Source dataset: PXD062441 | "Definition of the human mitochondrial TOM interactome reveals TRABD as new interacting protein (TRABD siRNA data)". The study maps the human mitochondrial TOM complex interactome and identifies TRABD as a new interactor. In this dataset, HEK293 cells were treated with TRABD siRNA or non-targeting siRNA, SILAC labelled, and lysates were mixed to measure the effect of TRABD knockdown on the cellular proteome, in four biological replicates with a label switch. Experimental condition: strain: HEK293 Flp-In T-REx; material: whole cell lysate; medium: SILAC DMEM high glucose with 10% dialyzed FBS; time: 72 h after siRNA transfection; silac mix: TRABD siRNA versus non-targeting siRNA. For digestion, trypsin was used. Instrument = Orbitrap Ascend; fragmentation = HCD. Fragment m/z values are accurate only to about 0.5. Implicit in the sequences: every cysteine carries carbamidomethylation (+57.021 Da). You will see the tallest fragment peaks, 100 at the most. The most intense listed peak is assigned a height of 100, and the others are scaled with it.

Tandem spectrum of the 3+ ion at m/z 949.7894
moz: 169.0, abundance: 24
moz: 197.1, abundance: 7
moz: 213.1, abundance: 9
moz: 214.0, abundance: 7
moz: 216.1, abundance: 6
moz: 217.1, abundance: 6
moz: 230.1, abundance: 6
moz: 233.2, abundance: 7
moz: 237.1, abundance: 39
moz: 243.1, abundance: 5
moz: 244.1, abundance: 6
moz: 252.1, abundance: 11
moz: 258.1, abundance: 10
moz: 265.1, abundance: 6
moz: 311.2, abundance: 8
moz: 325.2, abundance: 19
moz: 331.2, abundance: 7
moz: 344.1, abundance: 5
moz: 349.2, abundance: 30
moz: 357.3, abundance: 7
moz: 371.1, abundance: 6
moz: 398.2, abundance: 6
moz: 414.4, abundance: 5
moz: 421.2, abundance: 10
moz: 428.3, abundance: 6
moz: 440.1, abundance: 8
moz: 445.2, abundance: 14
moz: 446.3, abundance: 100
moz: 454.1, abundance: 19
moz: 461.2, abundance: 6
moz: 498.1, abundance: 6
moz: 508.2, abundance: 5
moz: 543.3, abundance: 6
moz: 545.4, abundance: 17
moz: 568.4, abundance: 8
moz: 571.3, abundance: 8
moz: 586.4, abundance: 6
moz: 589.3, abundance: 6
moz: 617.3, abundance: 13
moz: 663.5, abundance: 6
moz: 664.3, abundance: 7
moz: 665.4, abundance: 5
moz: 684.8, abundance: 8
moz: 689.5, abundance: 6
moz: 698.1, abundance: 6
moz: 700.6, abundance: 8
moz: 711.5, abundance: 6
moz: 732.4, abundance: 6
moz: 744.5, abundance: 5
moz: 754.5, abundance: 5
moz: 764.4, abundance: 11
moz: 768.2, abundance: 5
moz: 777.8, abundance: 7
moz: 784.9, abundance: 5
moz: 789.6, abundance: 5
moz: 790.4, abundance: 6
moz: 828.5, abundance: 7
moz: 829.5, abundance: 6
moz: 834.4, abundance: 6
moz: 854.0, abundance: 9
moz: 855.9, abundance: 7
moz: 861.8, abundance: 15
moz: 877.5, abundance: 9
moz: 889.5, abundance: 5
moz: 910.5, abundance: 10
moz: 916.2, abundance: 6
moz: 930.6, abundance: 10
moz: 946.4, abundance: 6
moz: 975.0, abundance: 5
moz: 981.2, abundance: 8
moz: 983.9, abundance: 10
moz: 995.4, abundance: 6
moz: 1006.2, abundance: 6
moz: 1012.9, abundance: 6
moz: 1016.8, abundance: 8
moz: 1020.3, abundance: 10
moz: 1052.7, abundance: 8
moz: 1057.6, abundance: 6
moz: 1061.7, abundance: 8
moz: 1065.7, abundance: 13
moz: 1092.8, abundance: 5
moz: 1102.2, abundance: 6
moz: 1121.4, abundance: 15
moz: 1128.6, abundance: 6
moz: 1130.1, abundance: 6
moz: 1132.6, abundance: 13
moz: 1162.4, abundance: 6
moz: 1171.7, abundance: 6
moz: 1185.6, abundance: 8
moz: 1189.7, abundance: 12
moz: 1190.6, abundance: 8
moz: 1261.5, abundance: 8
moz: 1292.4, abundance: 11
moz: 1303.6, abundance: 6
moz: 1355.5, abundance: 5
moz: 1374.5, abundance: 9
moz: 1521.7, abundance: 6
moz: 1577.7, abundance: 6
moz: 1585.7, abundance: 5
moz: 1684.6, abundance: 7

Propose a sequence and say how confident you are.
TYPVQEYFLEDCIQMTHFVPPPK[Label:13C(6)15N(2)] - 99%

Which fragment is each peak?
{"237.1": "a2", "252.1": "y2", "265.1": "b2", "331.2": "y3-H2O", "349.2": "y3", "428.3": "y4-H2O", "446.3": "y4", "461.2": "b4", "545.4": "y5", "571.3": "b5-H2O", "589.3": "b5", "764.4": "b12-H2O++", "789.6": "y13++", "854.0": "y14++", "861.8": "y21+++", "910.5": "y15++", "930.6": "y8", "983.9": "y16++", "1061.7": "y9", "1065.7": "y17++", "1130.1": "y18++", "1171.7": "y10-H2O", "1189.7": "y10", "1190.6": "y10 isotope", "1292.4": "y21++", "1577.7": "y13"}